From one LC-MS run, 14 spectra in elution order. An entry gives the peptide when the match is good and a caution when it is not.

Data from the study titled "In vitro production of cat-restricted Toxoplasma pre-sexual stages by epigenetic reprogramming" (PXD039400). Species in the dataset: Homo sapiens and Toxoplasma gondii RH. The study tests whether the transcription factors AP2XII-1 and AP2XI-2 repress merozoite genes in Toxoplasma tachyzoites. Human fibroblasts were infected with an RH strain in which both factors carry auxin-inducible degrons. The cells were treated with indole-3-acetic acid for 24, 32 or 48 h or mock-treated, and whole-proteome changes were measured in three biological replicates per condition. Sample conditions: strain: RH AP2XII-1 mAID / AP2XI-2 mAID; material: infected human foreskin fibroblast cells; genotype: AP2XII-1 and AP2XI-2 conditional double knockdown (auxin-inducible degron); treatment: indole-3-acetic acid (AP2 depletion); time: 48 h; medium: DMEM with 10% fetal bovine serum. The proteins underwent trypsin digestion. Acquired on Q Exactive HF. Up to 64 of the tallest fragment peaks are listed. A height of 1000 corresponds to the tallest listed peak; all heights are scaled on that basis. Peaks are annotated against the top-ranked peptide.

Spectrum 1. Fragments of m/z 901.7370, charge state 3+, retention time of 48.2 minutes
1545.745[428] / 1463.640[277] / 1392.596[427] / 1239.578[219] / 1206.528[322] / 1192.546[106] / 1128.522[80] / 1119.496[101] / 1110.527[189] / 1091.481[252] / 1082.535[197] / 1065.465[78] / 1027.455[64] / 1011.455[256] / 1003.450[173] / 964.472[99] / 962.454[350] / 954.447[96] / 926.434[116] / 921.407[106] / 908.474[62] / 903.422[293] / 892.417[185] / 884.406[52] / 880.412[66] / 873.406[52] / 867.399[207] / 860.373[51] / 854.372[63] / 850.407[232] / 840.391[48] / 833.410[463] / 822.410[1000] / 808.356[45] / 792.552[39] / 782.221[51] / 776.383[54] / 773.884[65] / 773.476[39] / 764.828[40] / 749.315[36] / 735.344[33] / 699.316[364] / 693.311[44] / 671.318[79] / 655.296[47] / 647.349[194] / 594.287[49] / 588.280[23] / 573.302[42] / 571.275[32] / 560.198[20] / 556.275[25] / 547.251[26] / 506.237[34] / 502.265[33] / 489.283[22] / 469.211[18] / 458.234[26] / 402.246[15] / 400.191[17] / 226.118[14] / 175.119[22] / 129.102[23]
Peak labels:
m/z 175.12: y1
m/z 402.25: y4
m/z 489.28: y5
m/z 647.35: y7
m/z 776.38: y8
m/z 833.41: y9
m/z 962.45: y10
m/z 1091.48: y11
m/z 1206.53: y12
m/z 1392.60: y14
m/z 1463.64: y15
m/z 400.19: b4
m/z 699.32: b7
m/z 867.40: b9
m/z 954.45: b10
m/z 1011.46: b11
m/z 506.24: b11++
m/z 1110.53: b12
m/z 1239.58: b13
m/z 573.30: y6-NH3
m/z 469.21: b10-NH3++
m/z 547.25: b12-NH3++
m/z 671.32: a7
m/z 1082.54: a12
m/z 226.12: int QP
First choice: RDGAGNQPASGVEAGEDEEGEGTSGVAR selected as M+1 99%
Share of listed intensity explained: 50%

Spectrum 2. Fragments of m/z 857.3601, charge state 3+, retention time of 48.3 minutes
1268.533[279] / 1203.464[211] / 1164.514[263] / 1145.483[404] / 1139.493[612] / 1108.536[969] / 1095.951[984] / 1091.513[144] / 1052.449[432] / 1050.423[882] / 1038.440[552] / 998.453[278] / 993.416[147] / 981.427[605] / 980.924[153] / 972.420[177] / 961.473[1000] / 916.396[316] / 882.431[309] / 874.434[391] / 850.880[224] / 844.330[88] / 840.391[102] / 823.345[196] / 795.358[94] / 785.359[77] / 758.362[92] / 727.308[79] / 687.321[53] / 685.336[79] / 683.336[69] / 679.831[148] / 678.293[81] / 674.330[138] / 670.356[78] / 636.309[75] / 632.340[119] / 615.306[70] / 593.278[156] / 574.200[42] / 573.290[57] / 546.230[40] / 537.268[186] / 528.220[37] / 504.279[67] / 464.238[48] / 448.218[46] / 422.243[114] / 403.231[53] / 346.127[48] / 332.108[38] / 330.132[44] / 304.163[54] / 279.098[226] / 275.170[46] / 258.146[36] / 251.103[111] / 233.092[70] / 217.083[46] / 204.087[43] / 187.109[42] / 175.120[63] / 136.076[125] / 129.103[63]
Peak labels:
m/z 275.17: y2
m/z 422.24: y3
m/z 537.27: y4
m/z 674.33: y5
m/z 636.31: y11++
m/z 679.83: y12++
m/z 916.40: y16++
m/z 980.92: y17++
m/z 1038.44: y18++
m/z 1095.95: y19++
m/z 1145.48: y20++
m/z 279.10: b2
m/z 129.10: y1-H2O
m/z 258.15: y2-NH3
m/z 785.36: y6-NH3
m/z 972.42: y17-NH3++
m/z 251.10: a2
m/z 330.13: int DVD
m/z 528.22: int QHDF
m/z 136.08: Y immonium
m/z 981.43: y17++ 13C
First choice: YDVDDEDQDDSGRANAQHDFQK selected as M+2 99%
Share of listed intensity explained: 36%

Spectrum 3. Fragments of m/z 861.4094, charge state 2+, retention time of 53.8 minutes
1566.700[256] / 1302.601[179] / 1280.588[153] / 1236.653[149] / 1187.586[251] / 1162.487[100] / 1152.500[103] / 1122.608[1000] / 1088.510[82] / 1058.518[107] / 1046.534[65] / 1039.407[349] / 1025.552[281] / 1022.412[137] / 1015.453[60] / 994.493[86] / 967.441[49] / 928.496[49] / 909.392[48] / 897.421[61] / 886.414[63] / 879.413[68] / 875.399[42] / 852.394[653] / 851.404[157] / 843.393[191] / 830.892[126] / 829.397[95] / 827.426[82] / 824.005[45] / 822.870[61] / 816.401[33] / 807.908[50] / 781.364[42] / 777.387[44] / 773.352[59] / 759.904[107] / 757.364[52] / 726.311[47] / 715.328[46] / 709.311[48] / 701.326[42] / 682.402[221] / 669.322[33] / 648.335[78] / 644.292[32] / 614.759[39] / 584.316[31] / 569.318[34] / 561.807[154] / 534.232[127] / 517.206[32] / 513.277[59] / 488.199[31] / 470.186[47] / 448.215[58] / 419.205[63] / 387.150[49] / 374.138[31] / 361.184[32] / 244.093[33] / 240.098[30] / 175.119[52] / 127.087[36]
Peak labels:
m/z 175.12: y1
m/z 569.32: y4
m/z 682.40: y5
m/z 1187.59: y9
m/z 1302.60: y10
m/z 419.21: b3
m/z 534.23: b4
m/z 1039.41: b8
m/z 1152.50: b9
m/z 1280.59: b10
m/z 517.21: b4-NH3
m/z 852.39: precursor-NH3++
First choice: RFDDENFDLKHER selected as M+1 99%
Share of listed intensity explained: 32%

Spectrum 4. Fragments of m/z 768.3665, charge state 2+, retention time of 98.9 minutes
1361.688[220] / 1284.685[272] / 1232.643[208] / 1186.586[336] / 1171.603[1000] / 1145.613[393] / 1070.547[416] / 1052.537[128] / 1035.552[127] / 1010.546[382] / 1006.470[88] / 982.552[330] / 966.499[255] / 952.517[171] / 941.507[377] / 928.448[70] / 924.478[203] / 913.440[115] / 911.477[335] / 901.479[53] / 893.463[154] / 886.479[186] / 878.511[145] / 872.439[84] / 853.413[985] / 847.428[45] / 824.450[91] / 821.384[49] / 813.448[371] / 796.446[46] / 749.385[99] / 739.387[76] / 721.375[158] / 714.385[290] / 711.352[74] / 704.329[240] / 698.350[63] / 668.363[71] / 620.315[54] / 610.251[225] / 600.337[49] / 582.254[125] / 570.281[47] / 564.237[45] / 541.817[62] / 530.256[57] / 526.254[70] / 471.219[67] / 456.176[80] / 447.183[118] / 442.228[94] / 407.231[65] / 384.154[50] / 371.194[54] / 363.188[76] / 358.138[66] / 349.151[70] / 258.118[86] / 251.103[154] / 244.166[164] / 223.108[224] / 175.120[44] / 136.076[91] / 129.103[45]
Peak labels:
m/z 244.17: y2
m/z 407.23: y3
m/z 853.41: y7
m/z 966.50: y8
m/z 1186.59: y10
m/z 349.15: b3
m/z 129.10: y1-H2O
m/z 136.08: Y immonium
First choice: NAYGYLPGYEYPK selected as M+1 70%

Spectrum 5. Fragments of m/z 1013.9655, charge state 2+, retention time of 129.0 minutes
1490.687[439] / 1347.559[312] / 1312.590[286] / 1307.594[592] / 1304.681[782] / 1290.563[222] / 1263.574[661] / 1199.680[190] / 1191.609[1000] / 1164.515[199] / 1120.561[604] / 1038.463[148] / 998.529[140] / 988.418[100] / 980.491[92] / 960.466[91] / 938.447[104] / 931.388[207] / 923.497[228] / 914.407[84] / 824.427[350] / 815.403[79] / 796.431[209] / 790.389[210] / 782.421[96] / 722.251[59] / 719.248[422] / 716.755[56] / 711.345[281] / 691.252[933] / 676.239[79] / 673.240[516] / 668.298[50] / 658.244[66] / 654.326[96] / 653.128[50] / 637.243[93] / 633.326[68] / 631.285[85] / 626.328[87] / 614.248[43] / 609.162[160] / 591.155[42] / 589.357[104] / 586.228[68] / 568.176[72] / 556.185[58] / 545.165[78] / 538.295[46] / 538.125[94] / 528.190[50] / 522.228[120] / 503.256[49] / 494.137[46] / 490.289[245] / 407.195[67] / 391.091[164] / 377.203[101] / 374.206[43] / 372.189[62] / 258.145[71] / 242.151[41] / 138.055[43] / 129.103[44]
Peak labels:
m/z 377.20: y3
m/z 490.29: y4
m/z 589.36: y5
m/z 1120.56: y10
m/z 1191.61: y11
m/z 1304.68: y12
m/z 824.43: y15++
m/z 494.14: b4
m/z 609.16: b5
m/z 722.25: b6
m/z 129.10: y1-H2O
m/z 258.15: y2-H2O
m/z 815.40: y15-H2O++
m/z 545.17: b5-CH4SO
m/z 591.16: b5-H2O
m/z 391.09: int C[+57.0215]DD
m/z 538.13: int M[+15.9949]C[+57.0215]DD
First choice: AM[+15.9949]C[+57.0215]DDIIASGC[+57.0215]NLVITEK selected as M+1 99%
Share of listed intensity explained: 33%

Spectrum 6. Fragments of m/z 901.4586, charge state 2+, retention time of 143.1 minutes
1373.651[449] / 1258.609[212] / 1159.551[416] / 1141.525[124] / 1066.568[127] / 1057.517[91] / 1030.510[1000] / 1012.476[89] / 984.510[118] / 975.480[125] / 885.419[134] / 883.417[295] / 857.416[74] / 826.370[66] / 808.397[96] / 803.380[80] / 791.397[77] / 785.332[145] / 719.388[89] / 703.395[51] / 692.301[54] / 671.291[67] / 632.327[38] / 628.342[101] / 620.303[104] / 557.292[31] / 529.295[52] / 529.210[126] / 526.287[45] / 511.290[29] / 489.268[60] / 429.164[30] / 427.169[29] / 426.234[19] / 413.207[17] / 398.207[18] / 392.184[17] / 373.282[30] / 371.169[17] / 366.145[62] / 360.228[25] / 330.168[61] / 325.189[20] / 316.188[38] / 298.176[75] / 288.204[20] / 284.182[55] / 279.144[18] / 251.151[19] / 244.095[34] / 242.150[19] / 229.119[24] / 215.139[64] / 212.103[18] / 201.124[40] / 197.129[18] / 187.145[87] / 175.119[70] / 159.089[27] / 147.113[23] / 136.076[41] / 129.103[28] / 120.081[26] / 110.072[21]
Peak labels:
m/z 147.11: y1
m/z 360.23: y3
m/z 489.27: y4
m/z 703.40: y6
m/z 1030.51: y9
m/z 1159.55: y10
m/z 1258.61: y11
m/z 1373.65: y12
m/z 215.14: b2
m/z 316.19: b3
m/z 129.10: y1-H2O
m/z 197.13: b2-H2O
m/z 298.18: b3-H2O
m/z 526.29: b5-H2O
m/z 187.15: a2
m/z 201.12: int LD-CO
m/z 229.12: int LD
m/z 244.10: int EN
m/z 330.17: int TLD
m/z 429.16: int PS[+27.9949]DT
m/z 671.29: int PS[+27.9949]DTIE
First choice: TITLDVEPS[+27.9949]DTIENVK 85%
Share of listed intensity explained: 50%

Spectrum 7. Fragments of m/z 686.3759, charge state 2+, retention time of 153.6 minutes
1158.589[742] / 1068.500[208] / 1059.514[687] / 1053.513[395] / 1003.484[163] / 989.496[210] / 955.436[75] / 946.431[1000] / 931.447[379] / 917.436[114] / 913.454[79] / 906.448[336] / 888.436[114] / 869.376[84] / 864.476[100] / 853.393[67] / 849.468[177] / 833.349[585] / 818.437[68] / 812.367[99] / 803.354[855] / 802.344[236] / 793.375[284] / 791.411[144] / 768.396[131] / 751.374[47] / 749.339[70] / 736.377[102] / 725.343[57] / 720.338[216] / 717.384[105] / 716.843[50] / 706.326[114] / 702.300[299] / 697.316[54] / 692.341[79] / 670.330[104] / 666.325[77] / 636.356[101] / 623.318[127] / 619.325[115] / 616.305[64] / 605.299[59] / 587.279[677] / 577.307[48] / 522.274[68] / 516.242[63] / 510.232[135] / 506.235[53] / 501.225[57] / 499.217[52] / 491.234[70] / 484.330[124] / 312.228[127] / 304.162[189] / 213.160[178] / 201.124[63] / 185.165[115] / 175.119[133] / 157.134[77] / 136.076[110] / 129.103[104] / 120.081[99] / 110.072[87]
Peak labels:
m/z 175.12: y1
m/z 304.16: y2
m/z 516.24: y4
m/z 587.28: y5
m/z 702.30: y6
m/z 833.35: y7
m/z 946.43: y8
m/z 1059.51: y9
m/z 1158.59: y10
m/z 213.16: b2
m/z 312.23: b3
m/z 499.22: y4-NH3
m/z 185.17: a2
First choice: LVVILMDAPDER selected as M+1 99%
Share of listed intensity explained: 41%

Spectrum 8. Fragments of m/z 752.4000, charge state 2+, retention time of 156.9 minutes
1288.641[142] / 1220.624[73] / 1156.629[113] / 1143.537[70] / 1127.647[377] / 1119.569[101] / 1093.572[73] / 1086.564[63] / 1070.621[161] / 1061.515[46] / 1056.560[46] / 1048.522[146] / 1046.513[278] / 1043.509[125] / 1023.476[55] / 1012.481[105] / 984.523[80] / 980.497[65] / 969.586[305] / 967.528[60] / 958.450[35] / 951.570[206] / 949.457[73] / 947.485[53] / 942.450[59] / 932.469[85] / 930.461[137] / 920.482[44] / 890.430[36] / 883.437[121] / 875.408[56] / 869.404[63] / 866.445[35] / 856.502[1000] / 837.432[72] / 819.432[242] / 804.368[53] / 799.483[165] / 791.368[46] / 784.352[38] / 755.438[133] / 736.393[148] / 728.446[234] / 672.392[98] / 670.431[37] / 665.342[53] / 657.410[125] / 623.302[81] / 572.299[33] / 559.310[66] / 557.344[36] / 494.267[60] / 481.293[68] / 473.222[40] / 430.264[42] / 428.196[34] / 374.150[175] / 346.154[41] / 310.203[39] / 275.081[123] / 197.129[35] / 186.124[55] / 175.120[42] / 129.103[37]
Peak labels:
m/z 175.12: y1
m/z 657.41: y7
m/z 728.45: y8
m/z 799.48: y9
m/z 856.50: y10
m/z 969.59: y11
m/z 1070.62: y12
m/z 1127.65: y13
First choice: GMSTGTLGAAGALLGAR 99%
Share of listed intensity explained: 35%

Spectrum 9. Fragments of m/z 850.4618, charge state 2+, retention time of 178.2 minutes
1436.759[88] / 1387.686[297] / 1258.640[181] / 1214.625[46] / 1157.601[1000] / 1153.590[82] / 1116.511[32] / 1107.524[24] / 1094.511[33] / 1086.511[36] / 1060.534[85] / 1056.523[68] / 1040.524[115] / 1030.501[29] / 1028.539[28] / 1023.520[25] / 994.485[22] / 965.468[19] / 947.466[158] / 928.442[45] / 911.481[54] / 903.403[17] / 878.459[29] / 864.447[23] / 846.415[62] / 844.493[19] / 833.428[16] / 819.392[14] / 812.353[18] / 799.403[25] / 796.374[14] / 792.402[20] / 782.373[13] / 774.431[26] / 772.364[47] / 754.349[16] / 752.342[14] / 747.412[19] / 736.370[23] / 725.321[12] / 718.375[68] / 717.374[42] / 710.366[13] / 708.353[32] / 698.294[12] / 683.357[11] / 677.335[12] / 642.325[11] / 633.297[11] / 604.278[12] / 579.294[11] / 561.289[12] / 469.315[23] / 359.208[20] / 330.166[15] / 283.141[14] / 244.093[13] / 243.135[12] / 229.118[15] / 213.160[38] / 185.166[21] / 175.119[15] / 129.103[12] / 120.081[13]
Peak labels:
m/z 175.12: y1
m/z 359.21: y3
m/z 717.37: y6
m/z 846.42: y7
m/z 947.47: y8
m/z 1060.53: y9
m/z 1157.60: y10
m/z 1258.64: y11
m/z 1387.69: y12
m/z 213.16: b2
m/z 185.17: a2
m/z 229.12: int VE
m/z 330.17: int VET
m/z 718.38: y6 13C
First choice: VLVETPLTEMNLPSR selected as M+1 99%
Share of listed intensity explained: 60%

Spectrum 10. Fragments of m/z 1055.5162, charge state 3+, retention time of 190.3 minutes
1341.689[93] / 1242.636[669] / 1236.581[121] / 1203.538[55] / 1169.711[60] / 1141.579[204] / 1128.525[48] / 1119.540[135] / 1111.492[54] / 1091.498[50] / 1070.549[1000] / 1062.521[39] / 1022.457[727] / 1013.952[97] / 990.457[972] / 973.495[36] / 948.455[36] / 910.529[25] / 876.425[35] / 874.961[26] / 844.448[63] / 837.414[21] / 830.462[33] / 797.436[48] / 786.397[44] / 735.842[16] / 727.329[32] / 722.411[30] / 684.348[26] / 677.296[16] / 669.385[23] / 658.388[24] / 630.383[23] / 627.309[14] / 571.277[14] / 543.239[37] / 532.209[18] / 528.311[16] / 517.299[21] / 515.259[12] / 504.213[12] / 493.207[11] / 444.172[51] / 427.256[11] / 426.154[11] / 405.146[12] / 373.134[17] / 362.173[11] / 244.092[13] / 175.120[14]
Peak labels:
m/z 175.12: y1
m/z 658.39: y6
m/z 844.45: y8
m/z 973.50: y9
m/z 1070.55: y10
m/z 1141.58: y11
m/z 1242.64: y12
m/z 1341.69: y13
m/z 244.09: b2
m/z 373.13: b3
m/z 444.17: b4
m/z 543.24: b5
m/z 1128.53: b11
m/z 786.40: y15-H2O++
m/z 426.15: b4-H2O
m/z 1111.49: b11-NH3
First choice: NEEAVGQSELASLASSM[+15.9949]TVTAPEGEALEVAR selected as M+2 90%
Share of listed intensity explained: 46%

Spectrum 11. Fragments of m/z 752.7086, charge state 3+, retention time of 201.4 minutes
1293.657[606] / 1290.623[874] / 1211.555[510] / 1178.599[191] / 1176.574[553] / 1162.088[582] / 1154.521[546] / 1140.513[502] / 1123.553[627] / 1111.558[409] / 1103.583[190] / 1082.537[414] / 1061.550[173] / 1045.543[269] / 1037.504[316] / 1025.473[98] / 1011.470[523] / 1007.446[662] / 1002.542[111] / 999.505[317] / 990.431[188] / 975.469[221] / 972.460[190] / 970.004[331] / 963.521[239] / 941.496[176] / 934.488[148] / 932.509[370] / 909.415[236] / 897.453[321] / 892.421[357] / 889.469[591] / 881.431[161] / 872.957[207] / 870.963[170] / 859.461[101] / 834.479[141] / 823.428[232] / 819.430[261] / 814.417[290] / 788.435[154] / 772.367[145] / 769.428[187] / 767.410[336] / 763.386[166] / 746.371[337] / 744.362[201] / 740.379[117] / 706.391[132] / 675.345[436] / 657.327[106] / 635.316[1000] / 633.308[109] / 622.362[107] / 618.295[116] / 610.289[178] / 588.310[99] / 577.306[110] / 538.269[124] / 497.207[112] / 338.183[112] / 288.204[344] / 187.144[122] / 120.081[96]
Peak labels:
m/z 622.36: y5
m/z 769.43: y6
m/z 1045.54: y8
m/z 767.41: b7
m/z 1011.47: b9
m/z 1140.51: b10
m/z 1211.56: b11
m/z 881.43: y7-NH3
m/z 120.08: F immonium
First choice: RVPEGLDEDEAFEFAQLYK 65%

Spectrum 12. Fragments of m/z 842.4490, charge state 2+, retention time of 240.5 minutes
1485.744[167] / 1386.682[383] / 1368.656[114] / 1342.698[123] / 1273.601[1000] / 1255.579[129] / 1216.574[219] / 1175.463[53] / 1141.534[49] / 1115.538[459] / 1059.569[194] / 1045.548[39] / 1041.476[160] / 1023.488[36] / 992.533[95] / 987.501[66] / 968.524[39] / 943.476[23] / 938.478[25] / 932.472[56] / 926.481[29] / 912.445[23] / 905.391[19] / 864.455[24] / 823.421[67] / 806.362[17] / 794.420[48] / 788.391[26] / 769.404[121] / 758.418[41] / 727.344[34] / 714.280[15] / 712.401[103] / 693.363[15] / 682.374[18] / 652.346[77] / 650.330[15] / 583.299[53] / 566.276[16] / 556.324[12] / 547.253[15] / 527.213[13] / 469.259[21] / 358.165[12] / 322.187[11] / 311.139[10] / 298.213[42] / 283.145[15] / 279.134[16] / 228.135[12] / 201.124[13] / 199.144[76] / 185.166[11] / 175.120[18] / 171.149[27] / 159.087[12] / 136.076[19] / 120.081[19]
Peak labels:
m/z 175.12: y1
m/z 322.19: y2
m/z 469.26: y3
m/z 583.30: y4
m/z 682.37: y5
m/z 769.40: y6
m/z 1115.54: y9
m/z 1216.57: y10
m/z 1273.60: y11
m/z 1386.68: y12
m/z 1485.74: y13
m/z 199.14: b2
m/z 298.21: b3
m/z 566.28: y4-NH3
m/z 823.42: y7-NH3
m/z 1041.48: y8-NH3
m/z 1255.58: y11-H2O
m/z 1368.66: y12-H2O
m/z 171.15: a2
m/z 120.08: F immonium
First choice: VVVLGTGW[+31.9898]ASVNFFR 85%
Share of listed intensity explained: 68%

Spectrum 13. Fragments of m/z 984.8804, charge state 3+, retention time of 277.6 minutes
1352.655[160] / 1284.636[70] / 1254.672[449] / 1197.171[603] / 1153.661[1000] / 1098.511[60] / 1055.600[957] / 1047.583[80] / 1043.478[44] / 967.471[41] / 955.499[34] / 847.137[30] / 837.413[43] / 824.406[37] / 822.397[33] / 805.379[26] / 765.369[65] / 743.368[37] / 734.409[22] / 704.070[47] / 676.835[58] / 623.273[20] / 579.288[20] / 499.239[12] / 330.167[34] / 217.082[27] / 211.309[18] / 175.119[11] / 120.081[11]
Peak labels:
m/z 175.12: y1
m/z 1055.60: y19++
m/z 1153.66: y21++
m/z 1197.17: y22++
m/z 217.08: b2
m/z 330.17: b3
First choice: SELLDSPVPPLLASTPEVLPPC[+57.0215]PLRPR selected as M+2 90%
Share of listed intensity explained: 65%

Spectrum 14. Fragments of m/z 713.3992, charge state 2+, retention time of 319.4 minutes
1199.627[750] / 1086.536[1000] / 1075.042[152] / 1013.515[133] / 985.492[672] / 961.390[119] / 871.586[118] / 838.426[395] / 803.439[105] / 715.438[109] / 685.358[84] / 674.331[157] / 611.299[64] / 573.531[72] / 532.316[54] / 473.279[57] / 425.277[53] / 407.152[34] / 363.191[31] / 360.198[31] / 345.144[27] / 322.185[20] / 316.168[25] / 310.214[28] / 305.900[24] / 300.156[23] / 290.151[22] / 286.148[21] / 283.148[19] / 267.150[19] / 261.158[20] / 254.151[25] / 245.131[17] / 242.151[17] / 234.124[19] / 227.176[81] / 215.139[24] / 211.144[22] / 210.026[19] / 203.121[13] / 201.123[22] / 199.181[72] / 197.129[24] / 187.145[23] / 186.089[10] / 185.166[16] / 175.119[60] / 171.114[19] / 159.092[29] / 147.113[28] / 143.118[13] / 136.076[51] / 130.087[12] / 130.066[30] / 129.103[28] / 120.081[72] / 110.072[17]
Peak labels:
m/z 175.12: y1
m/z 360.20: y3
m/z 473.28: y4
m/z 838.43: y6
m/z 985.49: y7
m/z 1086.54: y8
m/z 1199.63: y9
m/z 227.18: b2
m/z 286.15: y2-NH3
m/z 674.33: y5-NH3
m/z 199.18: a2
m/z 143.12: int LG-CO
m/z 171.11: int LG
m/z 186.09: int GQ
m/z 187.15: int LT-CO
m/z 197.13: int LT-H2O
m/z 215.14: int LT
m/z 120.08: F immonium
m/z 159.09: W immonium
First choice: LLLTFFW[+31.9898]LGQR 90%
Share of listed intensity explained: 67%